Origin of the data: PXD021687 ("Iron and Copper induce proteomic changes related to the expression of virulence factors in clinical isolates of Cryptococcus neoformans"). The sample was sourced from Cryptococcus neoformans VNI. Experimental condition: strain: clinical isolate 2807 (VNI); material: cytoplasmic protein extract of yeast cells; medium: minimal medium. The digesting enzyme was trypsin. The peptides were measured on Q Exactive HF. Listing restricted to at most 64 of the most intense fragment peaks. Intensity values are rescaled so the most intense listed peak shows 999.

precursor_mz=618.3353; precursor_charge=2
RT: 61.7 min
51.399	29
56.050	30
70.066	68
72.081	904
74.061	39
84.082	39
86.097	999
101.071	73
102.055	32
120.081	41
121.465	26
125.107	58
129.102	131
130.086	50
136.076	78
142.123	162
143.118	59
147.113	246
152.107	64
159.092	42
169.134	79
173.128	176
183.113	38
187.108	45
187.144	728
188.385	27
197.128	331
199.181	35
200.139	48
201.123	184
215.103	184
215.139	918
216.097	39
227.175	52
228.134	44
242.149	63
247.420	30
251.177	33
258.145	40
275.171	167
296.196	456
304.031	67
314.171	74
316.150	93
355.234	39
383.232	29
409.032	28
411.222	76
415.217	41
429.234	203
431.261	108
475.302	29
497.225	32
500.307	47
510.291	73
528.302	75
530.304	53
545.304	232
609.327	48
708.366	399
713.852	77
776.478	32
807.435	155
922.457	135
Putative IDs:
* TVLDVFNATQK - 0.99
Molecular formula: C55H90N14O18 | Calculated monoisotopic mass: 1234.6558 Da | Mass error: +0.2 ppm | Explained intensity: 56% | Backbone bonds with an ion: 6 of 10 | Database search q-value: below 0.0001 | Source protein: Pumilio domain-containing protein (CNAG_03675, J9VN98) | Location: 317-327 | Taxon: Cryptococcus neoformans | Measured neutral mass: 1234.656 Da | Stretches of unproven order: T1-V2, F6-T9
Peaks accounted for: 147.113 y1 +K; 275.171 y2 +Q; 708.366 y6; 807.435 y7 +V; 922.457 y8 +D; 201.123 b2 +TV; 429.234 b4 +LD; 528.302 b5 +V; 129.102 y1-H2O; 130.086 y1-NH3; 258.145 y2-NH3; 183.113 b2-H2O; 296.196 b3-H2O; 411.222 b4-H2O; 510.291 b5-H2O; 74.061 a1; 173.128 a2; 500.307 a5; 609.327 precursor-H2O^2+; 187.108 int DV-CO; 215.103 int DV; 72.081 immonium V; 84.082 immonium K-NH3; 86.097 immonium L/I; 101.071 immonium Q; 120.081 immonium F